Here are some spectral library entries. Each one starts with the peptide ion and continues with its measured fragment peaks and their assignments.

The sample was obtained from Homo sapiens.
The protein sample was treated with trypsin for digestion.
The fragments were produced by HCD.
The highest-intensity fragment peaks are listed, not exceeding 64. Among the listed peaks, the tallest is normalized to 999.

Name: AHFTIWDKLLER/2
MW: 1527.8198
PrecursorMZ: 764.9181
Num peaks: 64
101.0715 105
102.0556 84 immonium E
110.0715 132 immonium H
120.0810 249 immonium F
129.1023 252
136.0758 405
137.1164 310
143.1177 85
147.1131 87
155.1279 76
159.0912 83 immonium W
166.0616 92
171.1126 131
173.1288 85
175.1189 201 y1
181.1093 170 a2
183.1489 74
185.1280 137
187.1444 151 int(TI-CO)
192.0766 232
199.1071 97
201.1234 123
209.1035 999 b2
215.1391 102 int(TI)
216.0983 82
285.1352 78 int(HF)
356.1712 392 b3
420.3063 71
426.2364 91
439.2060 119 b4-H2O
457.2182 183 b4
535.3334 111
552.2942 129 b5-H2O
570.3012 82 b5
658.4233 295 y5
660.8710 159 y10 2+
683.3635 69
683.6114 114
693.3802 72
729.4023 185 y11 2+
747.4013 126
755.9080 123 p-H2O 2+
756.4058 196 p-NH3 2+
757.3889 84
769.9026 74
773.4569 150 y6
812.4357 77
826.4462 102
827.4337 74
846.4744 100
890.9684 101
903.4950 76
928.4672 81
941.4971 69
952.5032 71
959.5307 482 y7
1072.6154 224 y8
1073.6339 86
1076.0538 78
1100.5718 116
1102.5653 68
1116.5669 75
1173.6660 505 y9
1320.7330 636 y10
Confidence: 0.99

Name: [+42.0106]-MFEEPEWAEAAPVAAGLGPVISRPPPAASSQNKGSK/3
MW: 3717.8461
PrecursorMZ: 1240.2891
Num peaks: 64
120.0810 400 immonium F
129.1022 27 y1-H2O
159.0916 35 immonium W
227.1027 200 int(EP)
241.0815 34 int(EE-H2O)
249.1234 71 int(FE-CO)
259.0927 163 int(EE)
277.1184 504 int(FE)
291.1658 28 y3
321.1268 328 b2
356.1447 39 int(EEP)
385.1875 162
388.1501 31 int(FEE-H2O)
406.1612 417 int(FEE)
413.1821 236 int(PEW)
422.1740 35 a3
450.1696 385 b3
458.2027 29 int(WAEA)
484.2197 219 int(PEWA)
579.2123 344 b4
595.2516 42
613.2618 230 int(PEWAE)
632.2566 35
634.8318 47 y13 2+
684.2990 144 int(PEWAEA)
727.3427 29
742.3069 31
755.3351 243
756.3998 71 y15 2+
805.3082 114 b6
813.4391 28
818.3372 26
911.0001 36 y18 2+
911.5048 55 y18 2+ iso1
939.5126 159 y19 2+
991.3862 109 b7
996.0498 40 y20 2+
1024.5674 165 y21 2+
1041.8854 59
1047.5532 157
1047.8892 345
1060.0833 115 y22 2+
1062.4227 98 b8
1090.9003 40
1095.6040 156 y23 2+
1145.6332 30
1184.6493 47 y25-H2O 2+
1193.6646 999 y25 2+
1229.1824 413 y26 2+
1264.7015 292 y27 2+
1268.6616 53 y13
1320.7078 28 y28-NH3 2+
1321.7052 40
1329.2223 285 y28 2+
1357.2225 28
1364.7415 343 y29 2+
1457.7795 87 y30 2+
1458.2834 226 y30 2+ iso1
1522.7961 66
1523.3167 56
1562.3063 45 y32-NH3 2+
1570.8298 355 y32 2+
1635.3289 40
1635.8571 63
Confidence: 0.99